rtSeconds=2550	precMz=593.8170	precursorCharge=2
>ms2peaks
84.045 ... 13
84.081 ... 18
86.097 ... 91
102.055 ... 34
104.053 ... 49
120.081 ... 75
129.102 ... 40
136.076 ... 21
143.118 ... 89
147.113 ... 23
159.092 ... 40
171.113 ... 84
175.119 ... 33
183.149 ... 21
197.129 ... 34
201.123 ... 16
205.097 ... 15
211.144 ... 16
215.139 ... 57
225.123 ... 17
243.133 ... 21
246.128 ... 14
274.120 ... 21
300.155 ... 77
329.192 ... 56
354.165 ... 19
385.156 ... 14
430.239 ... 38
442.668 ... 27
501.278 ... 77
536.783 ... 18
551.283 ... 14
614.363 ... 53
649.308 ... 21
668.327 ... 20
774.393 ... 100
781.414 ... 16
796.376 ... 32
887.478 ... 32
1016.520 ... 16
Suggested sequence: GIEIC(+57.02)IATPGR
Assignment confidence: 0.99
Alternative assignments: none
Modified residues: carbamidomethylation on C5
Elemental formula: C50H87N15O16S
Calculated monoisotopic mass: 1185.6176 Da
Error: +1.6 ppm
Intensity explained: 63%
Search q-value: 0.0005
Species: Psylliodes chrysocephalus
Observed mass: 1185.619 Da
Order not fixed by the main ion series: G1-I2, P9-G10
Peak assignments:
175.119: y1
329.192: y3
430.239: y4
501.278: y5
614.363: y6
774.393: y7
887.478: y8
1016.520: y9
171.113: b2
300.155: b3
143.118: a2
215.139: internal-IE-CO
225.123: internal-IE-H2O
243.133: internal-IE
246.128: internal-IC(+57.02)-CO
274.120: internal-IC(+57.02)
84.045: imm. E-H2O
86.097: imm. L/I
102.055: imm. E

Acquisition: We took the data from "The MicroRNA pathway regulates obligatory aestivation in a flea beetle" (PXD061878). Sample from Psylliodes chrysocephalus. Protease used: trypsin. Spectra were acquired by HCD fragmentation; the instrument was Q Exactive.